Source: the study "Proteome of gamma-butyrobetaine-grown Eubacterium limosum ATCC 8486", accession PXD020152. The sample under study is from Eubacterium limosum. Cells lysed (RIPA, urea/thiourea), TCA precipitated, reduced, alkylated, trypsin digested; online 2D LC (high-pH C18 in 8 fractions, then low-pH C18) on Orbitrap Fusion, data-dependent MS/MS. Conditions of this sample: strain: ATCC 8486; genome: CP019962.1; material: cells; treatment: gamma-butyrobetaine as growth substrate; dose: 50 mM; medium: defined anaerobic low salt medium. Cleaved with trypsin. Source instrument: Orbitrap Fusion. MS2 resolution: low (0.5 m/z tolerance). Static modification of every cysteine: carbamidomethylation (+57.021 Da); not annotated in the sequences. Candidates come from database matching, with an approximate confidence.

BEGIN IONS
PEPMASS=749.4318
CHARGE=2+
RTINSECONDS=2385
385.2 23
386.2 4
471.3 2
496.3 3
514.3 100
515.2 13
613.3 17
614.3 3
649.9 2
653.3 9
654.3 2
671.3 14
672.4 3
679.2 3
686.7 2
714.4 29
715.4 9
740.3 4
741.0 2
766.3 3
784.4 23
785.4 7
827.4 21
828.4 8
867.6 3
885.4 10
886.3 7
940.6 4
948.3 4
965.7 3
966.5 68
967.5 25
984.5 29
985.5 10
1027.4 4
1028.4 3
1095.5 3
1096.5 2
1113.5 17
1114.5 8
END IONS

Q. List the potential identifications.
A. DILESLITVEPLR (confident)

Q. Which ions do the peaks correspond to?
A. y4 (514.3) | b9-H2O (966.5) | b9 (984.5) | y6 (714.4) | b9-H2O isotope (967.5) | y3 (385.2) | b7 (784.4) | y7 (827.4) | y5 (613.3) | b10 (1113.5) | b6 (671.3) | y4 isotope (515.2) | b8 (885.4) | b9 isotope (985.5) | b6-H2O (653.3) | y6 isotope (715.4) | b10 isotope (1114.5) | y7 isotope (828.4) | b8 isotope (886.3) | b7 isotope (785.4) | y3 isotope (386.2) | y8 (940.6) | b10-H2O (1095.5) | b6 isotope (672.4) | y5 isotope (614.3) | y4-H2O (496.3) | b10-H2O isotope (1096.5)

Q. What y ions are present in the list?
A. y3, y4, y5, y6, y7 and y8.

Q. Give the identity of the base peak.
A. At m/z 514.3 the ion is y4, which denotes the last 4 residues (EPLR), charge 1+.

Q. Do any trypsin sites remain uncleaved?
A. No missed sites.